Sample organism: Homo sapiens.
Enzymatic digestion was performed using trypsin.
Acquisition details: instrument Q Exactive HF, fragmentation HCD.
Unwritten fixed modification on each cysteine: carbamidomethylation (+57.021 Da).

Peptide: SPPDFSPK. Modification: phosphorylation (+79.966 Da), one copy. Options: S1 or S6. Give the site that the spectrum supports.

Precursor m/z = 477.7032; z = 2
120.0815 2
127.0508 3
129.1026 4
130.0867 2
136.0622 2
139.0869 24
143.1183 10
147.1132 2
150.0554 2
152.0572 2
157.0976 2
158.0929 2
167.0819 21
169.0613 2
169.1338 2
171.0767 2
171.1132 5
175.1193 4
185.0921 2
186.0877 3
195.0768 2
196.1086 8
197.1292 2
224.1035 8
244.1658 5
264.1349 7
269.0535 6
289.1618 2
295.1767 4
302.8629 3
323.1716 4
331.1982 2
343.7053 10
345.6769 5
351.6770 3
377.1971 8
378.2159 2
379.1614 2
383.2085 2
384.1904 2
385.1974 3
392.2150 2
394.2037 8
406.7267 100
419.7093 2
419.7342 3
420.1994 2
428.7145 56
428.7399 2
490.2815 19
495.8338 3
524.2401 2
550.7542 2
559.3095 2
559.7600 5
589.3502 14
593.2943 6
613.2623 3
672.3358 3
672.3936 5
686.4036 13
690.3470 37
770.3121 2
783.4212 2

It is S1, and not S6, that fits y7++ at 394.2037, y5 at 593.2943 and y6 at 690.3470. S1 carries the modification: S[+79.9663]PPDFSPK.

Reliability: high
Peak assignments:
120.0815	imm(F)
129.1026	y1-H2O
130.0867	y1-NH3
147.1132	y1
167.0819	b2-H3PO4
244.1658	y2
264.1349	b3-H3PO4
331.1982	y3
345.6769	y6++
379.1614	b4-H3PO4
385.1974	y7-H2O++
394.2037	y7++
428.7145	precursor-H3PO4++
593.2943	y5
613.2623	b6-H3PO4
672.3358	y6-H2O
690.3470	y6